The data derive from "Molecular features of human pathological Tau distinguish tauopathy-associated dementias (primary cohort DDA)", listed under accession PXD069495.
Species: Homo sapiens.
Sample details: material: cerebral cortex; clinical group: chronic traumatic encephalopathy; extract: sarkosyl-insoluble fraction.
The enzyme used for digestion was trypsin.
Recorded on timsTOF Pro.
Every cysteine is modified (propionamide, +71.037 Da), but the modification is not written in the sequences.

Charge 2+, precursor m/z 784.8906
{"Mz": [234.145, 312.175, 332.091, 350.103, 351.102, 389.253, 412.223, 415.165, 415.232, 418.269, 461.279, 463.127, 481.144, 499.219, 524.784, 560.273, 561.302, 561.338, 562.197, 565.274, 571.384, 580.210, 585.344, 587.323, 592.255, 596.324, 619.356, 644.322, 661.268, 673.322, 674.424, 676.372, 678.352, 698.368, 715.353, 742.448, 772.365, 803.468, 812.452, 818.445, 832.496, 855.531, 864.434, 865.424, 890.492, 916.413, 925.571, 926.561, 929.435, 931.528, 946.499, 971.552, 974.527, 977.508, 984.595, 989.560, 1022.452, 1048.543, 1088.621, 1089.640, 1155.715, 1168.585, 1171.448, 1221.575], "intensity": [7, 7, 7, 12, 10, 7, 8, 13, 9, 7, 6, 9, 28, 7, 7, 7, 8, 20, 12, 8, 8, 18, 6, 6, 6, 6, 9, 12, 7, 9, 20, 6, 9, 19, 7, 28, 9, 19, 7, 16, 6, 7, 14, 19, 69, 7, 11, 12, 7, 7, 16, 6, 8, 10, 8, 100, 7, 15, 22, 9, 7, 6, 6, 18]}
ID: AYIDELWEMALSK - 90%
Monoisotopic mass: 1567.7592 Da | Precursor error: +4.7 ppm | Backbone bonds with an ion: 6 of 12 | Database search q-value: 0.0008 | Protein match: Exocyst complex component 6B (EXOC6B, Q9Y2D4) | Residues: 368-380 | Taxon: Homo sapiens | Measured neutral mass: 1567.767 Da
Assigned peaks: 234.145: y2, 418.269: y4, 592.255: b5, 678.352: y6, 864.434: y7, 977.508: y8, 1221.575: y10